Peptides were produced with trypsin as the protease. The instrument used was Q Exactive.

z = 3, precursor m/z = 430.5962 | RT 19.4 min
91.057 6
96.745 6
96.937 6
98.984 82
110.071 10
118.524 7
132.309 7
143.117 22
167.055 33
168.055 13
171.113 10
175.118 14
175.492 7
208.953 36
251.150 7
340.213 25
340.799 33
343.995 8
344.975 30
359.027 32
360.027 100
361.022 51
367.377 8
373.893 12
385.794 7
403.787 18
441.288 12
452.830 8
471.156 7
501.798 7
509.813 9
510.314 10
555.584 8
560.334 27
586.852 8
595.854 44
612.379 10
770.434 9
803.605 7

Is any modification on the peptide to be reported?
Modifications to report: none.

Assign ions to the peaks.
m/z 175.118: y1
m/z 612.379: y5
m/z 441.288: y7^2
m/z 509.813: y8^2
m/z 340.213: y8^3
m/z 560.334: y9^2
m/z 373.893: y9^3
m/z 595.854: y10^2
m/z 171.113: b2
m/z 586.852: y10-H2O^2
m/z 143.117: a2
m/z 110.071: imm H
m/z 510.314: y8^2 M+1

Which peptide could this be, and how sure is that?
1. VATHIRPIVQR | 0.99